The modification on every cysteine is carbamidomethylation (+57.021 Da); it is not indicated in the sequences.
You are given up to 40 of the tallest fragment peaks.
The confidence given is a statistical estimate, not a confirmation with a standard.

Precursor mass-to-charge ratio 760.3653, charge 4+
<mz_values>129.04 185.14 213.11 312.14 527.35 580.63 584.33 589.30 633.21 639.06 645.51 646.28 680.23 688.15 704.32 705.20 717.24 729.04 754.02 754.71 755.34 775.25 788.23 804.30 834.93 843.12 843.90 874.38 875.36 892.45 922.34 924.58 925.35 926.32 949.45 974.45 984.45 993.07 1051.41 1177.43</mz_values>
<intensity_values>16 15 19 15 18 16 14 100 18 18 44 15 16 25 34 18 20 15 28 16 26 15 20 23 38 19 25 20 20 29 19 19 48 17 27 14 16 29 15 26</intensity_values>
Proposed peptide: ECAHLSLN[Deamidated]GASNDCTLQLQHAATELRK
Estimated confidence: strong, 90%
Modifications: deamidation on N8; Chemical formula: C124H204N40O45S2; Monoisotopic mass: 3037.4346 Da; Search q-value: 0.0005; Source protein: Integrator complex subunit 14 (IntS14, Q9VPY0); Location: 526-552; Taxon: Drosophila melanogaster; Measured neutral mass: 3037.432 Da
Identified fragments:
- 717.24: y6
- 788.23: y7
- 925.35: y8
- 704.32: y12^2+
- 755.34: y13^2+
- 834.93: y14^2+
- 892.45: y15^2+
- 949.45: y16^2+
- 633.21: y16^3+
- 993.07: y17^2+
- 129.04: y1-18
- 589.30: y15-18^3+
- 680.23: b6-18 or y18-18^3+

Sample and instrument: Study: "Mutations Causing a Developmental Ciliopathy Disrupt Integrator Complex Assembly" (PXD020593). The study covers Drosophila melanogaster and Homo sapiens. Sample details: strain: S2. Digestion protease: trypsin. Note that the instrument was Orbitrap Fusion. Fragment m/z values are accurate only to about 0.5.